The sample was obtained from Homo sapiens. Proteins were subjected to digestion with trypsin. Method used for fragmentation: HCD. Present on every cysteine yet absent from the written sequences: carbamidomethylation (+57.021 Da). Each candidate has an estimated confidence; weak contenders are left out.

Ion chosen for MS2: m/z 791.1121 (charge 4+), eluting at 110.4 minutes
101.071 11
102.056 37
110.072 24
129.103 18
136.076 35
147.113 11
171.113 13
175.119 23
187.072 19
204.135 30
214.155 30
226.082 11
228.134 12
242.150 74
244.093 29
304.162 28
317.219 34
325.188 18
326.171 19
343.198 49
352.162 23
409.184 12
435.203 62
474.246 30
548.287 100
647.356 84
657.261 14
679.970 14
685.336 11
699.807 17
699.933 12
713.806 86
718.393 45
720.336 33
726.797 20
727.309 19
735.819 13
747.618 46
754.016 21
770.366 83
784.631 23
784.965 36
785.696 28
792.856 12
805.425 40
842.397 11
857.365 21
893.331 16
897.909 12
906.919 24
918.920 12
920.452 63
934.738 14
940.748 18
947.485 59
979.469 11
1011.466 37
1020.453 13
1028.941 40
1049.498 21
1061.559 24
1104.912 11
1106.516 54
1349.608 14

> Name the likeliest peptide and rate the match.
QLTPPEGSSKSEQDQAENEGEDSAVLMER
Probability correct: 0.99

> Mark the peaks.
101.07 = a1, 102.06 = imm(E), 171.11 = internal-AV, 175.12 = y1, 187.07 = internal-EG, 214.16 = a2, 242.15 = b2, 244.09 = internal-QD, 304.16 = y2, 325.19 = b3-H2O, 326.17 = b3-NH3, 343.20 = b3, 435.20 = y3, 548.29 = y4, 647.36 = y5, 685.34 = b13++, 718.39 = y6, 805.43 = y7, 842.40 = b16++, 897.91 = b17-H2O++, 906.92 = b17++, 920.45 = y8, 1049.50 = y9, 1106.52 = y10, 1349.61 = y12